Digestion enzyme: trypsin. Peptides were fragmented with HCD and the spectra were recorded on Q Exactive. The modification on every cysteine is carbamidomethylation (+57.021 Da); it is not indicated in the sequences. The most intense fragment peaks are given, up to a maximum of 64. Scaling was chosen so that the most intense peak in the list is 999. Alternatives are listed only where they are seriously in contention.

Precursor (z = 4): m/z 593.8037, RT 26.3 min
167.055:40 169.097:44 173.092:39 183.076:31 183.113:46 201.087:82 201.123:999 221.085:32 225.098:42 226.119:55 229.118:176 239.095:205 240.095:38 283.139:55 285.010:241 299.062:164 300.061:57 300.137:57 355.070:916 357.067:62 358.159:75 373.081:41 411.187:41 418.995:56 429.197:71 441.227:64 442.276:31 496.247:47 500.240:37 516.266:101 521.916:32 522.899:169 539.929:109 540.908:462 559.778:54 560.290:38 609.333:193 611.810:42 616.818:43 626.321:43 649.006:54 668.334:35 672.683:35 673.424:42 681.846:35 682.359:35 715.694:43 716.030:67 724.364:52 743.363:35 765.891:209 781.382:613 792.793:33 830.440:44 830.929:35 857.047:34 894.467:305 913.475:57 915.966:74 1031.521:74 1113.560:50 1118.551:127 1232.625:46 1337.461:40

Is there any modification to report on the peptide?
The answer is no.

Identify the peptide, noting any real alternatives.
DIEALGDKPAMISHIGDISYAR
Reliability: 99%

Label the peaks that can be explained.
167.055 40 ?
169.097 44 PA internal
173.092 39 EA-CO internal
183.076 31 EA-H2O internal
183.113 46 ?
201.087 82 EA internal
201.123 999 a2
221.085 32 ?
225.098 42 SH internal
226.119 55 ?
229.118 176 b2
239.095 205 ?
240.095 38 ?
283.139 55 ?
285.010 241 ?
299.062 164 ?
300.061 57 ?
300.137 57 PAM internal
355.070 916 ?
357.067 62 ?
358.159 75 b3
373.081 41 ?
411.187 41 b4-H2O
418.995 56 ?
429.197 71 b4
441.227 64 ?
442.276 31 ?
496.247 47 y4
500.240 37 ?
516.266 101 y9++
521.916 32 ?
522.899 169 ?
539.929 109 ?
540.908 462 ?
559.778 54 y10++
560.290 38 ?
609.333 193 y5
611.810 42 ?
616.818 43 ?
626.321 43 b18+++
649.006 54 ?
668.334 35 ?
672.683 35 ?
673.424 42 ?
681.846 35 y12++
682.359 35 ?
715.694 43 ?
716.030 67 ?
724.364 52 y6
743.363 35 ?
765.891 209 y14++
781.382 613 y7
792.793 33 ?
830.440 44 ?
830.929 35 ?
857.047 34 ?
894.467 305 y8
913.475 57 ?
915.966 74 y17++
1031.521 74 y9
1113.560 50 ?
1118.551 127 y10
1232.625 46 ?
1337.461 40 ?

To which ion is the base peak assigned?
m/z 201.123 is a2: the first 2 residues (DI), charge 1+, minus CO.

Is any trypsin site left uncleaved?
Missed cleavages: none.

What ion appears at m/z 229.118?
It is b2 at m/z 229.118: the first 2 residues (DI), charge 1+.

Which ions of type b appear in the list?
b2, b3, b4 and b18.